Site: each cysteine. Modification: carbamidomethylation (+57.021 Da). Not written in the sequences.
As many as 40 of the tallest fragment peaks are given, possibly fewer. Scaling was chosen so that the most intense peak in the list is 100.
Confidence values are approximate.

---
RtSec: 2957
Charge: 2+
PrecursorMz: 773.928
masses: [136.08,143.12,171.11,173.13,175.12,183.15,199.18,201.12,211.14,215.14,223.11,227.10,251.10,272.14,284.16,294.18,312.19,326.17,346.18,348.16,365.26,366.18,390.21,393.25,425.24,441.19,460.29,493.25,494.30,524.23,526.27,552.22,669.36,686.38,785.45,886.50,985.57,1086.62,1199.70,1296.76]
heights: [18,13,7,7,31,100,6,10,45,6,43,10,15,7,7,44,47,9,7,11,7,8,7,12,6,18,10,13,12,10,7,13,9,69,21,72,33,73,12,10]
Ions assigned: 136.08 is immonium Y; 173.13 is int TV-28; 175.12 is y1; 183.15 is int PI-28; 201.12 is int TV; 211.14 is int PI; 215.14 is int IT; 223.11 is a2; 227.10 is int PE; 251.10 is b2; 294.18 is int PIT-18; 312.19 is int PIT; 326.17 is int VPE; 348.16 is b3; 425.24 is int VPEV; 460.29 is y4; 669.36 is y6-17; 686.38 is y6; 785.45 is y7; 886.50 is y8; 985.57 is y9; 1086.62 is y10; 1199.70 is y11; 1296.76 is y12
Call: SYPITVTVPEVVSR (prob. 99%)
Modifications: none
Formula: C70H115N17O22
Matched intensity: 82%
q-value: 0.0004
From protein: Clusterin (CLU, Q29482)
Species: Equus caballus
Measured neutral mass: 1545.841 Da
Termini: one end was not made by the enzyme

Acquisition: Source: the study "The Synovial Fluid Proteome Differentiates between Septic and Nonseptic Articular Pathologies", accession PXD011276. The sample was obtained from Equus caballus. Sample conditions: material: synovial fluid; health: osteochondrosis; extract: ProteoMiner low-abundance protein enrichment, on-bead tryptic digest. Peptides were produced with trypsin as the protease. Acquired on Q Exactive.